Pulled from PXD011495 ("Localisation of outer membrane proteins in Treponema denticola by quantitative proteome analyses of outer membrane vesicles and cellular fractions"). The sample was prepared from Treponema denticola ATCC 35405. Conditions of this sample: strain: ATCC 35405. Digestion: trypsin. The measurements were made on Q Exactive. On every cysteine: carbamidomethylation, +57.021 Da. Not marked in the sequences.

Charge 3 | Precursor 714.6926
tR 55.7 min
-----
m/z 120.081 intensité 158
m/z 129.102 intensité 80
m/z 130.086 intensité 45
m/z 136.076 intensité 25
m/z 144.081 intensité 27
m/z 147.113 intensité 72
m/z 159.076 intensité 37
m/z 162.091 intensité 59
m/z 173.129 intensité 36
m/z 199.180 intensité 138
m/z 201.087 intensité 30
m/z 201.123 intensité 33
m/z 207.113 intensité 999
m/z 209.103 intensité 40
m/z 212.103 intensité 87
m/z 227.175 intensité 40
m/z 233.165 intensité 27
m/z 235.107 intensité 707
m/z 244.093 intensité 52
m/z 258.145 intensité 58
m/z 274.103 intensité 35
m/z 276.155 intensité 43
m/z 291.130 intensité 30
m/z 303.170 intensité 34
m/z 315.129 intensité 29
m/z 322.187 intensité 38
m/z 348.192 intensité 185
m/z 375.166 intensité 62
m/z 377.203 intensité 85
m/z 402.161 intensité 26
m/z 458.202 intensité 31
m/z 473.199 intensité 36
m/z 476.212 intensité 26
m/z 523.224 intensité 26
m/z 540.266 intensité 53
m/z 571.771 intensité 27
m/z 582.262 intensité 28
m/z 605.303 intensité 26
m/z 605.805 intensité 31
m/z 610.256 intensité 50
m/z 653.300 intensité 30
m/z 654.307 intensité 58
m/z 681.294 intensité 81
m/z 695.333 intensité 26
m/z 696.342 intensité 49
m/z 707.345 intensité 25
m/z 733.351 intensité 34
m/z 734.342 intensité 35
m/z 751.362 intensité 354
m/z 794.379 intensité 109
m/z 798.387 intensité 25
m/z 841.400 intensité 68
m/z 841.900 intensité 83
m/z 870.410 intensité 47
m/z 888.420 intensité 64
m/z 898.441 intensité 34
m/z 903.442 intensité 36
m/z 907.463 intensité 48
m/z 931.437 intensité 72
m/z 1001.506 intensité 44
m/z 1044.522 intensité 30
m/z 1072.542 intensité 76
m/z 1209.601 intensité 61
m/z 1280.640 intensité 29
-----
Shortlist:
#1 SFLISADQAHALHPNYTEK, confident, 99%
Mods: none | Theoretical neutral mass: 2141.0542 Da | Error: +0.8 ppm | Intensity explained: 82% | Cleavages seen: 14 of 18 | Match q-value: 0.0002 | Taxon: Treponema denticola | Measured neutral mass: 2141.056 Da | Stretches of unproven order: S1-F2, S5-Q8
Ions assigned: F immonium 120.081, y1-H2O 129.102, y1-NH3 130.086, Y immonium 136.076, y1 147.113, internal SA 159.076, internal IS-CO 173.129, internal LI-CO 199.180, internal IS 201.123, a2 207.113, internal AH 209.103, internal PN 212.103, internal LI 227.175, b2 235.107, internal DQ 244.093, y2-H2O 258.145, internal SAD 274.103, y2 276.155, internal ADQ 315.129, internal HAL 322.187, b3 348.192, internal PNY 375.166, y3 377.203, internal SADQ 402.161, internal PNYT 476.212, y4 540.266, y10++ 605.303, y10++ 13C 605.805, y5 654.307, y12-NH3++ 696.342, y6-H2O 733.351, y6-NH3 734.342, y6 751.362, y15++ 841.400, y15++ 13C 841.900, y7-H2O 870.410, y7 888.420, y8 1001.506, y9 1072.542, y10 1209.601, y11 1280.640